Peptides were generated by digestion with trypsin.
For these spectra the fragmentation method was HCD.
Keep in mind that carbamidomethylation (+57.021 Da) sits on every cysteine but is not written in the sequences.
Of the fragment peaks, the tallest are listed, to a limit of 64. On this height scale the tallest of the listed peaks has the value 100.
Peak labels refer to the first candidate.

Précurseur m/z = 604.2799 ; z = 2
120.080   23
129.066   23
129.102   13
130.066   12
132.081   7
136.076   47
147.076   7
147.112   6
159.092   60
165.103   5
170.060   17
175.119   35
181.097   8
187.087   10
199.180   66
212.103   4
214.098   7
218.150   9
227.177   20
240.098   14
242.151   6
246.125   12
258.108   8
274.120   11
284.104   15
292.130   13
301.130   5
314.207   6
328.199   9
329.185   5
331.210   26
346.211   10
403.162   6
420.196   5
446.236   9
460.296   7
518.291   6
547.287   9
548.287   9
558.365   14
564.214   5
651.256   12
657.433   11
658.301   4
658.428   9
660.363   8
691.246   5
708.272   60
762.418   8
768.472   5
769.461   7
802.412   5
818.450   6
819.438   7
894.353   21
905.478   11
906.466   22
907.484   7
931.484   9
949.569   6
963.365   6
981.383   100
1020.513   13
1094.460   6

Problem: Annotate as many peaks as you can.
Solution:
- 175.119: y1+ +R
- 564.214: y5+
- 651.256: y6+ +S
- 708.272: y7+ +G
- 894.353: y8+ +W
- 981.383: y9+ +S
- 1094.460: y10+ +I
- 227.177: b2+ +II
- 314.207: b3+ +S
- 691.246: y7-NH3+
- 963.365: y9-H2O+
- 199.180: a2+
- 246.125: internal-SW-CO
- 274.120: internal-SW
- 159.092: imm W

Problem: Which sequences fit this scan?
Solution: IISWGSGCGDR
Estimated confidence: confident, 99%

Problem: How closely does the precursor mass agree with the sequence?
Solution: theoretical_mz=604.2799; error=+0.1 ppm.